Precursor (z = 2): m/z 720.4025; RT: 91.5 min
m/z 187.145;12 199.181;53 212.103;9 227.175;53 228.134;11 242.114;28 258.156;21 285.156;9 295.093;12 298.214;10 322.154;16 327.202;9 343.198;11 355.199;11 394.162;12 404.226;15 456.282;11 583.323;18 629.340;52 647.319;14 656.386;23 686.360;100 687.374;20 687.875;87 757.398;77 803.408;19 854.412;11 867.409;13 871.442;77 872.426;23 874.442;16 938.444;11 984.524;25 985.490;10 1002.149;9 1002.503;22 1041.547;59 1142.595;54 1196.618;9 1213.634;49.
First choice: LLATGLNAGPGAATGR
How sure: secure
Modified residues: none
Elemental formula: C61H106N20O20
Monoisotopic mass: 1438.7892 Da
Precursor mass error: +0.8 ppm
Backbone bonds with an ion: 9 of 15
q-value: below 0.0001
From protein: Pyruvate, phosphate dikinase (ppd, Q8KBV0)
Protein positions: 417-432
Neutral mass: 1438.790 Da
Residues the ladder does not order: P10-A12, A13-R16
Peak assignments:
mz,ion
686.360,y8
757.398,y9
871.442,y10
1041.547,y12
1142.595,y13
199.181,a2
227.175,b2
629.340,y7
1213.634,y14
984.524,y11
404.226,y4
854.412,y10-NH3
228.134,int(LN)
456.282,b5
343.198,int(LATG)
298.214,b3
285.156,int(GLN)
212.103,int(GPG)

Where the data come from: Sample from Chlorobaculum tepidum TLS. Sample details: material: whole cell lysate; time: 20 hours post incubation. Proteolytic enzyme: trypsin. Fragment ions were generated by HCD.